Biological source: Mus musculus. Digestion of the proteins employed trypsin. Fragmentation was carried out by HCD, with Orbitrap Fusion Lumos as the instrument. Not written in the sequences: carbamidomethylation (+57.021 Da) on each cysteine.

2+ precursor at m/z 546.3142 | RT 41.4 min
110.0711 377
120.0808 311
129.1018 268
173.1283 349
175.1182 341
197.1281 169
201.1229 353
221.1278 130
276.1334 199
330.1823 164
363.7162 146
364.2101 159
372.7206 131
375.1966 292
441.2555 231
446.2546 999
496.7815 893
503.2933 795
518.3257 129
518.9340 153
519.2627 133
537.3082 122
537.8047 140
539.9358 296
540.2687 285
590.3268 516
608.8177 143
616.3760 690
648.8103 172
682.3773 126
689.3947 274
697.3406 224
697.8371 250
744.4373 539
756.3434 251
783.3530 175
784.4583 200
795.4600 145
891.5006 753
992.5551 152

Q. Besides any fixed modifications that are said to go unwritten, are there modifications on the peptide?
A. Modifications to report: none.

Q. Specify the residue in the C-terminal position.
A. Arginine, written R.

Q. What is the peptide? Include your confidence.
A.
* VTFQLKAER, 0.99

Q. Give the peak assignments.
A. y1+ at 175.1182 | y3+ at 375.1966 | y4+ at 503.2933 | y5+ at 616.3760 | y6+ at 744.4373 | y6++ at 372.7206 | y7+ at 891.5006 | y7++ at 446.2546 | y8+ at 992.5551 | y8++ at 496.7815 | b2+ at 201.1229 | y6-H2O++ at 363.7162 | y6-NH3++ at 364.2101 | b3-H2O+ at 330.1823 | a2+ at 173.1283 | p-H2O++ at 537.3082 | p-NH3++ at 537.8047 | FQ internal at 276.1334 | imm. F at 120.0808